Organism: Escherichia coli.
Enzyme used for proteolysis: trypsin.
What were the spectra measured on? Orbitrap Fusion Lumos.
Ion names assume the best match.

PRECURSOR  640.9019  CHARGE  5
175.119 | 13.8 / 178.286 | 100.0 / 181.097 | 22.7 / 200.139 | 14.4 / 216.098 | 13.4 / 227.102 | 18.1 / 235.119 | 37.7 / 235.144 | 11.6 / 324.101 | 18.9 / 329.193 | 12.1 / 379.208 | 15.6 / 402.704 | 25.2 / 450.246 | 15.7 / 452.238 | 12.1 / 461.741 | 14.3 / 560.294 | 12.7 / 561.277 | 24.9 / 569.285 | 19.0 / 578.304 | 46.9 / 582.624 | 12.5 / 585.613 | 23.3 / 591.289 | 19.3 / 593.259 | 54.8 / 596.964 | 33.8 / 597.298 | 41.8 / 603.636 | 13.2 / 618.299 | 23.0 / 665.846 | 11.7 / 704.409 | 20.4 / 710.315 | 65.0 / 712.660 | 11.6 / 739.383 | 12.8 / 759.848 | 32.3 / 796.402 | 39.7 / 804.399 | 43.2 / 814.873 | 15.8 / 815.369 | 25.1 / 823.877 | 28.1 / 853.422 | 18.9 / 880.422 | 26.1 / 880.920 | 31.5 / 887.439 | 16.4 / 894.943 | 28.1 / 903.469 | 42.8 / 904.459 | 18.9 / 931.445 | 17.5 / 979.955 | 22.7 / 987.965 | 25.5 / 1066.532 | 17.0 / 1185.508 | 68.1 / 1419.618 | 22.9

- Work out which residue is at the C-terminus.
  R, arginine.

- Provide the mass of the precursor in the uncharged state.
  3199.473 Da, the result of (m/z minus 1.00728) times 5.

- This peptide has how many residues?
  It contains 26 residues.

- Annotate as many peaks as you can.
  - 175.119: y1+
- 216.098: int NT
- 227.102: int PE
- 235.119: int PH
- 324.101: int YC[+57.0215]
- 379.208: b3+
- 402.704: b7++
- 450.246: b4+
- 452.238: b8++
- 560.294: b5-H2O+
- 561.277: b5-NH3+
- 578.304: b5+
- 593.259: y9++
- 618.299: y4+
- 710.315: y11++
- 759.848: y12++
- 804.399: b7+
- 814.873: y13-H2O++
- 815.369: y13-NH3++
- 823.877: y13++
- 880.422: y14++
- 880.920: y14++ isotope
- 903.469: b8+
- 931.445: b16-NH3++
- 987.965: y16++
- 1066.532: b9+
- 1185.508: y9+
- 1419.618: y11+

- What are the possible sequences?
  QIHAQPEVYC[+57.0215]NTLQVPHPSDHMWQER (secure, 98%)

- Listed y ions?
  y1, y4, y9, y11, y12, y13, y14 and y16.

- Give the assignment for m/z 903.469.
  Assignment for m/z 903.469: b8+, i.e. the first 8 residues (QIHAQPEV), charge 1+.

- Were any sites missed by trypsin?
  The peptide contains none.

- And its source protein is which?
  L-amino acid N-acetyltransferase AaaT (aaaT, P46854), residues 19 to 44.